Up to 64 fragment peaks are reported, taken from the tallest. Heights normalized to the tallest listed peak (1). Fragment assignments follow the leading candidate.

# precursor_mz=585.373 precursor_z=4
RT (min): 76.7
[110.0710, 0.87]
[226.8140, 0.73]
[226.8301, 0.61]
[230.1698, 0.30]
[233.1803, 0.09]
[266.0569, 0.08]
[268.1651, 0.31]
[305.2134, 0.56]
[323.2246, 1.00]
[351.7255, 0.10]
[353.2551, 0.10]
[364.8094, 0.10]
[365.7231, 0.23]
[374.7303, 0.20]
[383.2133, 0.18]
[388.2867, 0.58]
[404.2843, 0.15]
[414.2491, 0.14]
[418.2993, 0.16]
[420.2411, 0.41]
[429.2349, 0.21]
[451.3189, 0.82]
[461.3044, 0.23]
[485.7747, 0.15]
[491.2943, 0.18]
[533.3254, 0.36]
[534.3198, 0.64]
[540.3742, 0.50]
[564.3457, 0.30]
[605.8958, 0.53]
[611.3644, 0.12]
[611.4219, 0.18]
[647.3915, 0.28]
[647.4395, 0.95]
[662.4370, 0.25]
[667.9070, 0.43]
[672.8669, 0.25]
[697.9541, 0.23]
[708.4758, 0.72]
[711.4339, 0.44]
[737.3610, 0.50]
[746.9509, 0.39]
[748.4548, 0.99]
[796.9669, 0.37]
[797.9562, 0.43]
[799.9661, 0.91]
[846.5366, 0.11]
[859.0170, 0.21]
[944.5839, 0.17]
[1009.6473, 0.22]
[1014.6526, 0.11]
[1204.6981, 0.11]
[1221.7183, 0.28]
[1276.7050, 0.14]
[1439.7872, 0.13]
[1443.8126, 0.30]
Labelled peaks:
y1 +K(tmtpro) 451.3189
y3 +PV 647.4395
y4++ +K(tmtpro) 540.3742
y5++ +M 605.8958
y6++ +I 662.4370
y7++ +A 697.9541
b3 +(tmtpro)-TGA 534.3198
b5 +LT 748.4548
internal-PVA 268.1651
intact tag 305.2134
Proposed sequence: (tmtpro)-TGALTPVAIMK(tmtpro)PVK(tmtpro) (confidence 0.99)
Molecular formula: C89[13C]21H191N19[15N]6O26S
Calculated mass: 2337.4639 Da
Matched intensity: 29%
From protein: DNA ligase (ligA, Q6MRL9)
Residues: 354-367
Protein's organism: Bdellovibrio bacteriovorus

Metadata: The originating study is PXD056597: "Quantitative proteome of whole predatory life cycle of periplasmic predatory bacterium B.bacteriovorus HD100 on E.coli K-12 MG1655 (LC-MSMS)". This one is from Bdellovibrio bacteriovorus HD100. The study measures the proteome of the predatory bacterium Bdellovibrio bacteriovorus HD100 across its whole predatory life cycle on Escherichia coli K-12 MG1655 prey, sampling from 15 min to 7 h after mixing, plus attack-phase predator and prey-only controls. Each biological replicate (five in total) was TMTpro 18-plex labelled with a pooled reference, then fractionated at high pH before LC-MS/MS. Conditions of this sample: strain: HD100 and K-12 MG1655; material: cell pellet; genotype: wild type; medium: Ca/HEPES buffer. Enzymatic digestion was performed using trypsin. The instrument used was Orbitrap Fusion Lumos.